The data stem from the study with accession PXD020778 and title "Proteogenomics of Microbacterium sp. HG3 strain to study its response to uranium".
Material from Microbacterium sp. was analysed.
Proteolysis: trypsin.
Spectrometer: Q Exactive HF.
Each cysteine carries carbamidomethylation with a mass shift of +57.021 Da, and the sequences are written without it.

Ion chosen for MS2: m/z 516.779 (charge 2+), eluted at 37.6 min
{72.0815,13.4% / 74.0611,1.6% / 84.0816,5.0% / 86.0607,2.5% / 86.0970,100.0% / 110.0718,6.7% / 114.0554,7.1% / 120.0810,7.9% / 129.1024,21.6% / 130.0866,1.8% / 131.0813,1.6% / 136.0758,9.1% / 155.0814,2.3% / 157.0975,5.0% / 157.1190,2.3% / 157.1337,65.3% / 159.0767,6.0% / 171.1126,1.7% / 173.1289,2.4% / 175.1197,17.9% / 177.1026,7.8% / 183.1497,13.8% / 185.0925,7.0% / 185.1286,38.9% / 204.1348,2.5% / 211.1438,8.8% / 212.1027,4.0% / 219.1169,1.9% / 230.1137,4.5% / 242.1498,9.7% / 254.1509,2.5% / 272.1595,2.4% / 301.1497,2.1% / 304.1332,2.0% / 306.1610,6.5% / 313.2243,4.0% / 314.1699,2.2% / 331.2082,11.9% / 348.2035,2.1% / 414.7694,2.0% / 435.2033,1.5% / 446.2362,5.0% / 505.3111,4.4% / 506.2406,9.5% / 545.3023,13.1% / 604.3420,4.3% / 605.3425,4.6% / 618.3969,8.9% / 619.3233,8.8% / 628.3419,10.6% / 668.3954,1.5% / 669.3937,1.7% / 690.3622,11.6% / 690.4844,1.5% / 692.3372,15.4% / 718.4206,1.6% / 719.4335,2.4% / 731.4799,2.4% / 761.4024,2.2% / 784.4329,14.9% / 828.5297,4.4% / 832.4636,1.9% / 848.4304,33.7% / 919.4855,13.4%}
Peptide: IASAALAEMR (99%)
Matched intensity: 54%; Precursor neutral mass: 1031.543 Da; Stretches of unproven order: I1-A2
Peak assignments: 86.10: imm L/I, 157.13: a2, 185.13: b2, 848.43: y8, 175.12: y1, 690.36: y6, 506.24: y4, 619.32: y5, 306.16: y2, 159.08: int AS, 230.11: int ASA, 212.10: int ASA-H2O, 254.15: b3-H2O, 272.16: b3, 314.17: int LAE, 761.40: y7, 301.15: int ASAA, 131.08: int AS-CO, 435.20: y3